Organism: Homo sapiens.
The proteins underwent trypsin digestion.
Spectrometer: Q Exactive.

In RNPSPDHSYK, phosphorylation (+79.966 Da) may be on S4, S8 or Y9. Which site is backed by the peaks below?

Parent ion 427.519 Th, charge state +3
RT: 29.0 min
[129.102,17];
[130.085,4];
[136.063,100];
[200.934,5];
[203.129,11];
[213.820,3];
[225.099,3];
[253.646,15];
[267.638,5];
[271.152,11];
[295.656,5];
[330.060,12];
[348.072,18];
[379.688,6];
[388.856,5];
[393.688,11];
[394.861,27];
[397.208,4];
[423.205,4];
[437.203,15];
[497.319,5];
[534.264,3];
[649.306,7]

S4, not S8, is consistent with y3 at 397.208 and y4 at 534.264. A modification at S4 accounts for y3 at 397.208 and y4 at 534.264, whereas one at Y9 does not. It is on S4, making the peptide RNPS[+79.9663]PDHSYK.

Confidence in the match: 0.99
Peak identities:
- y3, 397.208
- y4, 534.264
- y4^2, 267.638
- b2, 271.152
- y1-18, 129.102
- y1-17, 130.085
- b7-98^2, 393.688
- b8-98^2, 437.203
- parent-98^3, 394.861